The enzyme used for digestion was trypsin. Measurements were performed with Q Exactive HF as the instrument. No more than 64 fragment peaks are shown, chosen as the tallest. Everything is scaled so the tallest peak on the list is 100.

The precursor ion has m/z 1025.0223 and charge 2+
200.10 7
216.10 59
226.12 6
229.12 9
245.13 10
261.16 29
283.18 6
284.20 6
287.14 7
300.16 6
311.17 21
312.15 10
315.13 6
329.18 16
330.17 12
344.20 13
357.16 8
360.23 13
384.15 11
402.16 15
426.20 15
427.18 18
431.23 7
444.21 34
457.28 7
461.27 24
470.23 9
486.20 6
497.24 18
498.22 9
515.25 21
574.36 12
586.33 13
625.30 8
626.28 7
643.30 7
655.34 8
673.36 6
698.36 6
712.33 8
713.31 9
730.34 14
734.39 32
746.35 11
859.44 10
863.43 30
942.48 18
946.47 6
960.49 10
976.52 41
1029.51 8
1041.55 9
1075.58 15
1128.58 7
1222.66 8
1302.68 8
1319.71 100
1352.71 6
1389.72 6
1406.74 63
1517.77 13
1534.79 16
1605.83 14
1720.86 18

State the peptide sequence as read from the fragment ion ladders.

With m/z 1025.0223 and charge 2+, the precursor has a neutral mass of 2048.030 Da.

In the y series, reading runs from the C-terminus and begins at water plus a proton (19.018):
y2 261.16: +242.14 = a gap, perhaps E + L/I, or K + N
y3 360.23: +99.07 = V
y4 461.27: +101.04 = T
y5 574.36: +113.09 = L/I
y6 734.39: +160.03 = C(+57.02)
y7 863.43: +129.04 = E
y8 976.52: +113.09 = L/I
y9 1075.58: +99.06 = V
y10 1222.66: +147.08 = F
y11 1319.71: +97.05 = P
y12 1406.74: +87.03 = S
y13 1534.79: +128.05 = Q
y14 1605.83: +71.04 = A
y15 1720.86: +115.03 = D
From the last y ion to the intact peptide (MH+): 328.18 = unidentified residues

We read the b series from the N-terminus, starting from a proton (1.007):
b2 216.10: +215.09 = a gap, perhaps N + T, or Q + S
b3 329.18: +113.08 = L/I
b4 444.21: +115.03 = D
b5 515.25: +71.04 = A
b6 643.30: +128.05 = Q
b7 730.34: +87.04 = S

Partial sequence: [215.09 Da]LDAQSPFVLEC[+57.0215]LTV[242.14 Da]. Mass does not tell L from I, so L stands for either.

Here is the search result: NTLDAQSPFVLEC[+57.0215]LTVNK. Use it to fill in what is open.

NT accounts for the 215.09 gap (calc. 215.091).
NK accounts for the 242.14 gap (calc. 242.138).
The peptide's calculated mass is 2048.025 Da.

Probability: 99%
Peak annotations:
  261.16 y2 +NK
  360.23 y3 +V
  461.27 y4 +T
  574.36 y5 +L
  734.39 y6 +C[+57.0215]
  863.43 y7 +E
  976.52 y8 +L
  1075.58 y9 +V
  1222.66 y10 +F
  1319.71 y11 +P
  1406.74 y12 +S
  1534.79 y13 +Q
  1605.83 y14 +A
  1720.86 y15 +D
  216.10 b2 +NT
  329.18 b3 +L
  444.21 b4 +D
  515.25 b5 +A
  643.30 b6 +Q
  730.34 b7 +S
  1302.68 y11-NH3
  1389.72 y12-NH3
  1517.77 y13-NH3
  311.17 b3-H2O
  312.15 b3-NH3
  426.20 b4-H2O
  427.18 b4-NH3
  497.24 b5-H2O
  498.22 b5-NH3
  625.30 b6-H2O
  626.28 b6-NH3
  712.33 b7-H2O
  713.31 b7-NH3
  200.10 int AQ
  229.12 int LD
  245.13 int PF
  287.14 int AQS
  300.16 int LDA
  315.13 int DAQ
  330.17 int TLD
  344.20 int PFV
  402.16 int DAQS
  431.23 int SPFV
  457.28 int PFVL
  586.33 int PFVLE
  746.35 int PFVLEC[+57.0215]